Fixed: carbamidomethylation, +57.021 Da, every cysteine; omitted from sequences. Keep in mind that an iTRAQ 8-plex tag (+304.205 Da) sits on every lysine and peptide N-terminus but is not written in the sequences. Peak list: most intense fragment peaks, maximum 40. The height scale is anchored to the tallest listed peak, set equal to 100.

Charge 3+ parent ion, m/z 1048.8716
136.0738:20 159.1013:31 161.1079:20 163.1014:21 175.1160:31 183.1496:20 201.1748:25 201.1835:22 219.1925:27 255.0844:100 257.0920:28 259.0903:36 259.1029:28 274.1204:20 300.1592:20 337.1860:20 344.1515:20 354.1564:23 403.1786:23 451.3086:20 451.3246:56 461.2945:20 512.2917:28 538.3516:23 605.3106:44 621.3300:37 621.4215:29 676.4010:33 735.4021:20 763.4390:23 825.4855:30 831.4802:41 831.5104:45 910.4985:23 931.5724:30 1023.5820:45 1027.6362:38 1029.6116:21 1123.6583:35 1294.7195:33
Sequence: SQGVSFLVGDVEASQ(deam)GAFQYFGLK selected as M+1 [45%] / SQGVSFLVGDVEASQGAFQ(deam)YFGLK selected as M+1 [35%] / SQGVSFLVGDVEASQ(deam)GAFQ(deam)YFGLK [5%]
Either deamidation, or the instrument picked a heavier isotope.
Protein's organism: Arachis hypogaea
Observed mass: 3143.593 Da (M+1 peak)
Peak annotations (top candidate): y1 at 451.32 | b7 at 1023.58 | b4 at 676.40 | b10 at 1294.72 | y5 at 931.57 | y3 at 621.42 | b5 at 763.44 | b6 at 910.50 | int. DVE at 344.15 | int. VEA at 300.16 | imm. Y at 136.07

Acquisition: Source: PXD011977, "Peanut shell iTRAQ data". Sampled organism(s): Arachis hypogaea. The sample: run type: fraction series; material: shell; extract: high-pH reversed-phase peptide fraction; itraq channels: mixed treatment conditions. Peptides were produced with trypsin as the protease. The instrument was TripleTOF 5600.